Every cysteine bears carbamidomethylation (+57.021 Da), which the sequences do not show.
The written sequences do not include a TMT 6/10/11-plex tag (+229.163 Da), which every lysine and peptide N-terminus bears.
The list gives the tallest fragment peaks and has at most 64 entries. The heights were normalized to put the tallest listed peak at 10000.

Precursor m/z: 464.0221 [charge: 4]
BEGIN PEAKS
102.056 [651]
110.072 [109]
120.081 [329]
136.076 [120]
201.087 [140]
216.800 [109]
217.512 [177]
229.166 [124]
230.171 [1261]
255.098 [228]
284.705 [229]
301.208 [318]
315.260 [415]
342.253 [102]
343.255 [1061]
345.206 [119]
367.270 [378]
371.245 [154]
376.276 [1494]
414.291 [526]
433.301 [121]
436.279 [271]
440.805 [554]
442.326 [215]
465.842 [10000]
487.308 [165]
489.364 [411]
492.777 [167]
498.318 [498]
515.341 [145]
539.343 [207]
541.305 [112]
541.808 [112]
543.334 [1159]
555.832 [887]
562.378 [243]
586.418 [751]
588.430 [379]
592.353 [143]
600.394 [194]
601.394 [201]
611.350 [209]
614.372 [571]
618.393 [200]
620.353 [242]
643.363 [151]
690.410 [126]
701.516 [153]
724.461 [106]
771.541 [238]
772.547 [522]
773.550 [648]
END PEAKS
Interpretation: LAEAEDDFKK 99%
Formula: C75[13C]12H140N15[15N]3O25
Calculated mass: 1852.0551 Da
Mass error: +2.3 ppm
Intensity explained: 37%
Cleavages seen: 9 of 9
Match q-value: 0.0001
Taxon: Rattus norvegicus
Residues the ladder does not order: none
Identified fragments: 102.056 = imm(E) | 120.081 = imm(F) | 230.171 = tag ion | 315.260 = a1 | 343.255 = b1 | 367.270 = y2^2+ | 376.276 = y1 | 414.291 = b2 | 440.805 = y3^2+ | 498.318 = y4^2+ | 515.341 = a3 | 543.334 = b3 | 555.832 = y5^2+ | 611.350 = y6-H2O^2+ | 614.372 = b4 | 620.353 = y6^2+

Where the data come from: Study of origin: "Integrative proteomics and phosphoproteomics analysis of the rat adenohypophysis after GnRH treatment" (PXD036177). Sample species: Rattus norvegicus. Sample conditions: material: adenohypophysis; multiplexed conditions: negative control and GnRH (gonadorelin) treated. Proteins were subjected to digestion with trypsin. Acquisition: HCD on Q Exactive HF.